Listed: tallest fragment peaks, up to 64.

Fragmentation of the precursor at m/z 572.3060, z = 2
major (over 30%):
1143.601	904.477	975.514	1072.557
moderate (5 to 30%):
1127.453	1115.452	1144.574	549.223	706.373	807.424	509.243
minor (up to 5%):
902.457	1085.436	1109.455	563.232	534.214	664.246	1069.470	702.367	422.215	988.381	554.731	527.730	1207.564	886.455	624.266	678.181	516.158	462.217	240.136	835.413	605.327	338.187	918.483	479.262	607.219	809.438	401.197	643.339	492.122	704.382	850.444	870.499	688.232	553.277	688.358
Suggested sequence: APAPTTETVTR
Confidence in the match: near certain, 99%
Elemental formula: C48H82N14O18
Monoisotopic mass: 1142.5932 Da
Precursor mass error: +3.8 ppm
Measured neutral mass: 1142.597 Da
Assignments:
240.136,b_3
605.327,y_5
688.358,y_6-H2O
706.373,y_6
807.424,y_7
904.477,y_8
975.514,y_9
1072.557,y_10
1143.601,precursor

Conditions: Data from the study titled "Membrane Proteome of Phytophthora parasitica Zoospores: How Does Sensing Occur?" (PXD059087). The biological material was derived from Phytophthora nicotianae. Experimental condition: material: zoospore cell body membrane fraction; time: zoospore stage; medium: V8 liquid medium, then 2% water agar for 7 days, zoospores released in water; extract: membrane-enriched (Mem-PER), SDS-PAGE gel band in-gel tryptic digest. The peptides come from proteins digested with trypsin. For these measurements the instrument was timsTOF Pro.